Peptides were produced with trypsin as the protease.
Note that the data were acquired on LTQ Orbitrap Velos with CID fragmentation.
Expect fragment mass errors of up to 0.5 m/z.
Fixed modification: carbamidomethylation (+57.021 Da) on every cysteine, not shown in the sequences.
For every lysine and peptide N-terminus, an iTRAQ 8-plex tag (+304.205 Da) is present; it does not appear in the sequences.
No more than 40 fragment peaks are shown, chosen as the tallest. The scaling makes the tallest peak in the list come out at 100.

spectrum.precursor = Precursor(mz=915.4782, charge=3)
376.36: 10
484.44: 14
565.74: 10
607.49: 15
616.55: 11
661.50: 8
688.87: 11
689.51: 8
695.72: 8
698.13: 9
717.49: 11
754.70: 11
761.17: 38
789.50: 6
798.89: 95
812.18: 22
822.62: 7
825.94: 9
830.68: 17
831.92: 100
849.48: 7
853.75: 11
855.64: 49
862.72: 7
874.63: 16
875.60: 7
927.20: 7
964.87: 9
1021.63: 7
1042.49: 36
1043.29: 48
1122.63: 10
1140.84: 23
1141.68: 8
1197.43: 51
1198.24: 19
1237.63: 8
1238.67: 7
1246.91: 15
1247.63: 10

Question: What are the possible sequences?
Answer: APDELHYTYLDTFGRPVIVAY (prob. 99%)

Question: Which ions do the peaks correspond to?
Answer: y6 661.50, y8 874.63, y9 1021.63, y10 1122.63, b1 376.36, b4 717.49, b5 830.68, b6^2+ 484.44, b8^2+ 616.55, b9^2+ 698.13, b10^2+ 754.70, b11^2+ 812.18, b12^2+ 862.72, b14^2+ 964.87, b15^2+ 1042.49, b15^3+ 695.72, b17^2+ 1140.84, b17^3+ 761.17, b18^2+ 1197.43, b18^3+ 798.89, b19^2+ 1246.91, b19^3+ 831.92, b12-18^2+ 853.75, b13-18^2+ 927.20, y11 or b19-18^2+ 1237.63, y8 13C 875.60

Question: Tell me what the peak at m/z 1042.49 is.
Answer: The peak at m/z 1042.49 is b15^2+: the first 15 residues (APDELHYTYLDTFGR), charge 2+.

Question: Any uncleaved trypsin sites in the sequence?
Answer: Count: 0.

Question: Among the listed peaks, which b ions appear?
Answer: b1, b4, b5, b6, b8, b9, b10, b11, b12, b14, b15, b17, b18 and b19.